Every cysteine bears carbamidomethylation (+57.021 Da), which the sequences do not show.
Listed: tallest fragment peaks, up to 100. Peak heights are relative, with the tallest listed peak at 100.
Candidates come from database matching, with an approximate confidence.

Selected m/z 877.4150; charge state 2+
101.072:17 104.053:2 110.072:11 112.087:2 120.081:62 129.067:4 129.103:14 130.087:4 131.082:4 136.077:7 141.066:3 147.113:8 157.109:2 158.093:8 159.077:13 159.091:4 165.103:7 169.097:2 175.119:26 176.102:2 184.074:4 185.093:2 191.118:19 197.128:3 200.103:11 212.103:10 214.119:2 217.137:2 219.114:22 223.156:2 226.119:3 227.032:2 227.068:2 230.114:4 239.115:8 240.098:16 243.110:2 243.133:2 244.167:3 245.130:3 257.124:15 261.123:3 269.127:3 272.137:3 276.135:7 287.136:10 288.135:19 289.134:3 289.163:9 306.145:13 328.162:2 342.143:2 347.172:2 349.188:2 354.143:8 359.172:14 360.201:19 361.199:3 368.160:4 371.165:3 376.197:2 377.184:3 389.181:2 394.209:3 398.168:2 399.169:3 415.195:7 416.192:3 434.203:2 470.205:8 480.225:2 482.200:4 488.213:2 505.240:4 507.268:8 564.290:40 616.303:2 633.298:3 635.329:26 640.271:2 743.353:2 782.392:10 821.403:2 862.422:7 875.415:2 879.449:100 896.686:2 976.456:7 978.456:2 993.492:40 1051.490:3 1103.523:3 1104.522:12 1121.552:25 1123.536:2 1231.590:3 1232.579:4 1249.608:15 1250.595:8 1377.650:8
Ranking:
1. FASAQQQNPFAGFANR	0.90
Formula: C78H112N24O23; Theoretical neutral mass: 1752.8332 Da; Share of listed intensity explained: 77%; Backbone bonds with an ion: 14 of 15; From protein: ER associated DnaJ chaperone (NCU03335, Q1K532); Location: 120-135; Observed mass: 1752.815 Da; Residues the ladder does not order: F1-A2
Annotated peaks: y(1)+ 175.119 | y(2)+ 289.163 | y(3)+ 360.201 | y(4)+ 507.268 | y(5)+ 564.290 | y(6)+ 635.329 | y(7)+ 782.392 | y(8)+ 879.449 | y(9)+ 993.492 | y(10)+ 1121.552 | y(11)+ 1249.608 | y(12)+ 1377.650 | b(2)+ 219.114 | b(3)+ 306.145 | b(4)+ 377.184 | b(5)+ 505.240 | b(6)+ 633.298 | b(8)+ 875.415 | y(1)-H2O+ 157.109 | y(1)-NH3+ 158.093 | y(2)-NH3+ 272.137 | y(8)-NH3+ 862.422 | y(9)-NH3+ 976.456 | y(10)-NH3+ 1104.522 | y(11)-NH3+ 1232.579 | b(3)-H2O+ 288.135 | b(4)-H2O+ 359.172 | b(5)-NH3+ 488.213 | b(7)-H2O+ 743.353 | a(2)+ 191.118 | a(4)+ 349.188 | internal-AG 129.067 | internal-AS-CO 131.082 | internal-AS-H2O 141.066 | internal-AS 159.077 | internal-AQ 200.103 | internal-NP 212.103 | internal-ASA 230.114 | internal-QN 243.110 | internal-PF 245.130 | internal-QQ 257.124 | internal-SAQ-H2O 269.127 | internal-FAG 276.135 | internal-SAQ 287.136 | internal-AQQ 328.162 | internal-AGFA 347.172 | internal-QQN 371.165 | internal-SAQQ 415.195 | imm(Q) 101.072 | imm(R-NH3) 112.087 | imm(F) 120.081

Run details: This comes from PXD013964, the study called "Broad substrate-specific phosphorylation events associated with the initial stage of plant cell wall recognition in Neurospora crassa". Species sampled: Neurospora crassa. The study asks how Neurospora crassa changes protein phosphorylation in the first minutes after sensing plant cell wall-related sugars. Sucrose-grown wild-type mycelium was starved briefly, then shifted for 2 min to D-galacturonic acid plus L-rhamnose, D-glucose, D-xylose, cellobiose or glucomannodextrins, or kept for 1 h without carbon, with 4 biological replicates. Global proteome and IMAC-enriched phosphoproteome were measured label-free. Digestion of the proteins employed trypsin. Acquisition was done on Q Exactive.